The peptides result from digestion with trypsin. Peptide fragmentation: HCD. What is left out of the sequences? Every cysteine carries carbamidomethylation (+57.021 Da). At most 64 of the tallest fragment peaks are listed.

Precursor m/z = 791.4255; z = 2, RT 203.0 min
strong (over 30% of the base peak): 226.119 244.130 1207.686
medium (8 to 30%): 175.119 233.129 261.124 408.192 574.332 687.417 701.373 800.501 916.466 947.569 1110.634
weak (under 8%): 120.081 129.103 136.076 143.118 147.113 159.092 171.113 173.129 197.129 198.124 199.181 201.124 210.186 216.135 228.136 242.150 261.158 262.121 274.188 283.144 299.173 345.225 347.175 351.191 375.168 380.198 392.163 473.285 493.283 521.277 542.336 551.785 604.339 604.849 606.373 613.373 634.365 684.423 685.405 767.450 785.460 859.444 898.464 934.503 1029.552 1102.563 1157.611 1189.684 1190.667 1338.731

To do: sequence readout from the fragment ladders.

Precursor: m/z 791.4255; charge: 2+; neutral mass: 1580.836 Da.

y-ion ladder, read starting at the C-terminus, from H2O plus a proton (19.018):
y1 175.119: +156.101 = R
y2 274.188: +99.069 = V
y3 345.225: +71.037 = A
y4 473.285: +128.060 = Q
y5 574.332: +101.047 = T
y6 687.417: +113.085 = L/I
y7 800.501: +113.084 = L/I
y8 947.569: +147.068 = F
y9 1110.634: +163.065 = Y
y10 1207.686: +97.052 = P
y11 1338.731: +131.045 = M
Difference between MH+ and the last y ion: 243.11 = tentatively D + K, or G + W, order unknown

b ions: N-terminus first, starting mass one proton (1.007):
b2 244.130: +243.123 = tentatively D + K, or R + S, order unknown
b3 375.168: +131.038 = M

These singly charged ions give only part of the sequence: [243.123]MPYFLLTQAVR. Leu and Ile weigh the same, so both are written L.

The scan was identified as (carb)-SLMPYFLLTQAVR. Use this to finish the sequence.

243.123 Da is (carb)-SL, whose residues add up to 243.122.
Peptide mass: 1580.838 Da (calculated).

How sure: secure
Ion assignments:
y10 1207.686
b2-H2O 226.119
b2 244.130
y8 947.569
y6 687.417
y7 800.501
y5 574.332
internal-PY-CO 233.129
internal-PYF 408.192
internal-PY 261.124
y1 175.119
y9 1110.634
imm. F 120.081
internal-PYFL 521.277
b3 375.168
imm. Y 136.076
y4 473.285
y3 345.225
y2 274.188
internal-QAV 299.173
internal-PYFLL 634.365
y11 1338.731
y10-NH3 1190.667
y10-H2O 1189.684
internal-AV 171.113
internal-FL 261.158
internal-AV-CO 143.118
internal-MPY 392.163
a2 216.135
a3 347.175